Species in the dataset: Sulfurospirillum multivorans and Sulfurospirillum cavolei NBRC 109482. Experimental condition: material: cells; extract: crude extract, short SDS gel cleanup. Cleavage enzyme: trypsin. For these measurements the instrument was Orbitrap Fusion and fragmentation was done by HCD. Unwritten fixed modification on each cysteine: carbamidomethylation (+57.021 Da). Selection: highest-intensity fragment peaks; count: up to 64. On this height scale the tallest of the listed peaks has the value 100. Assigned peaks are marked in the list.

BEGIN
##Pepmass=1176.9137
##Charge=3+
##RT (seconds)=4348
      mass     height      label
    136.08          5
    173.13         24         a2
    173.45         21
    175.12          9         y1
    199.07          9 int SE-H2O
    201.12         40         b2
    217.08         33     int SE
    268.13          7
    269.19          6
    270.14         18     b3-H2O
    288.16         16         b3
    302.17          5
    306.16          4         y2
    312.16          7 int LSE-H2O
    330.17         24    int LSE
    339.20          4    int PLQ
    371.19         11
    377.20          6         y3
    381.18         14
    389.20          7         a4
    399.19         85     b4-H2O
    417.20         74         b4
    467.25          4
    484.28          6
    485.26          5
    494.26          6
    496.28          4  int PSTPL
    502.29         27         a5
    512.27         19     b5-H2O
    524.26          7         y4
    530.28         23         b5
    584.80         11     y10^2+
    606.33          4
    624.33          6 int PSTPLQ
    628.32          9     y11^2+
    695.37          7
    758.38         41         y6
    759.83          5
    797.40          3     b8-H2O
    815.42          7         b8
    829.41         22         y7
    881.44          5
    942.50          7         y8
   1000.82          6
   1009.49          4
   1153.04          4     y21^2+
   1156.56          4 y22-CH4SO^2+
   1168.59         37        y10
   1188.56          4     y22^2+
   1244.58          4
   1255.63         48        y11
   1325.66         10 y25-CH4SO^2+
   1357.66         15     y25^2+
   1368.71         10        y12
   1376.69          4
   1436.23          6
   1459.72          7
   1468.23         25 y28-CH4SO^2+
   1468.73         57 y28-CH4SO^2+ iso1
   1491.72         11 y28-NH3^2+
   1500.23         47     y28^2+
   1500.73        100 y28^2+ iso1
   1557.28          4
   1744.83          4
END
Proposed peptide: SLSEIPSTPLQAGEGASM(+15.99)QM(+15.99)LISPEIAPHFAMR
Confidence: 99%
Mods: oxidation on M18 and oxidation on M20
Formula: C152H246N40O50S3
Backbone bonds with an ion: 17 of 32
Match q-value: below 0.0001